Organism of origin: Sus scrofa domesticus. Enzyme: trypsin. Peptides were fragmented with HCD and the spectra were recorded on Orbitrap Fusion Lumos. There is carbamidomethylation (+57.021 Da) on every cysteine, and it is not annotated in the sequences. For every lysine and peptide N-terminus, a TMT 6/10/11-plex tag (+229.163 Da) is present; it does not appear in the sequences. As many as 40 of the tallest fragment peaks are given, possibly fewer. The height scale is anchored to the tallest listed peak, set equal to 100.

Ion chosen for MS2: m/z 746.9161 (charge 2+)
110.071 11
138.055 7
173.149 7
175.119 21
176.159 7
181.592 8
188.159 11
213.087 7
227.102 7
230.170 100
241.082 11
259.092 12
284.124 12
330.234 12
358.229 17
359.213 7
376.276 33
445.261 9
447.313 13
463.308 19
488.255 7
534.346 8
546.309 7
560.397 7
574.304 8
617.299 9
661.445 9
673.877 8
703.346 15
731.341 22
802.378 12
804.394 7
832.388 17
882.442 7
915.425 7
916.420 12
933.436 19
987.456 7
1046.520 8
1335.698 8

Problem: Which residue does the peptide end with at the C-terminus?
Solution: Lysine, symbol K.

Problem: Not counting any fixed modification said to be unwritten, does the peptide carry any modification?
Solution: None.

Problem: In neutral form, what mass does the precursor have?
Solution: 1491.818 Da; that is (m/z − 1.00728) times 2.

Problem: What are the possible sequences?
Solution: QSEEETLAK [very strong]

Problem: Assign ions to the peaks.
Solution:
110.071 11 unassigned
138.055 7 unassigned
173.149 7 unassigned
175.119 21 unassigned
176.159 7 unassigned
181.592 8 unassigned
188.159 11 unassigned
213.087 7 unassigned
227.102 7 unassigned
230.170 100 intact tag
241.082 11 unassigned
259.092 12 unassigned
284.124 12 unassigned
330.234 12 a1
358.229 17 b1
359.213 7 unassigned
376.276 33 y1
445.261 9 b2
447.313 13 y2
463.308 19 unassigned
488.255 7 unassigned
534.346 8 unassigned
546.309 7 a3
560.397 7 y3
574.304 8 b3
617.299 9 unassigned
661.445 9 y4
673.877 8 unassigned
703.346 15 b4
731.341 22 unassigned
802.378 12 unassigned
804.394 7 a5
832.388 17 b5
882.442 7 unassigned
915.425 7 b6-H2O
916.420 12 unassigned
933.436 19 b6
987.456 7 unassigned
1046.520 8 b7
1335.698 8 unassigned

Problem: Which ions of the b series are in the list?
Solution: b1, b2, b3, b4, b5, b6 and b7.

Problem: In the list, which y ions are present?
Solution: y1, y2, y3 and y4.

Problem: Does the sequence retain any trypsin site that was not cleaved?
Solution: Missed cleavages: none.